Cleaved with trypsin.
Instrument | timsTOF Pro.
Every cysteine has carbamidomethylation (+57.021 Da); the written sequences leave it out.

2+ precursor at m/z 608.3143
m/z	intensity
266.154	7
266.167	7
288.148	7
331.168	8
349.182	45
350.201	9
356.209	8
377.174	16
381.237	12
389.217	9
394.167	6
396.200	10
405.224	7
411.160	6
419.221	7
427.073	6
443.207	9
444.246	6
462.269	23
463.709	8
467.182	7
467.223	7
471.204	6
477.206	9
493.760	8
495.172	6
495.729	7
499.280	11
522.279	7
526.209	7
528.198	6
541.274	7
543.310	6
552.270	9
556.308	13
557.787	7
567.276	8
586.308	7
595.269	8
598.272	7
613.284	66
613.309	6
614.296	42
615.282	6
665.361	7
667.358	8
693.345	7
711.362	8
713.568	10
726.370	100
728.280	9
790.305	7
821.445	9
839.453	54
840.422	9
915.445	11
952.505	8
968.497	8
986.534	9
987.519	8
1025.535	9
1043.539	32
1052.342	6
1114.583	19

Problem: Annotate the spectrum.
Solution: 613.284 y5, 726.370 y6, 839.453 y7, 986.534 y8, 493.760 y8^2, 1043.539 y9, 522.279 y9^2, 1114.583 y10, 557.787 y10^2, 377.174 b4, 467.223 y4-NH3, 595.269 y5-H2O, 821.445 y7-H2O, 968.497 y8-H2O, 1025.535 y9-H2O, 349.182 a4, 389.217 int(AGFI), 443.207 int(IEAE), 467.182 int(EAEH)

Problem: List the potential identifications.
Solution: TAGFIIEAEHK (firm)

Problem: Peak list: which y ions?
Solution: y5, y6, y7, y8, y9 and y10.

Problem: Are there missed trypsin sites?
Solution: The peptide contains none.

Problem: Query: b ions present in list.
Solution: b4.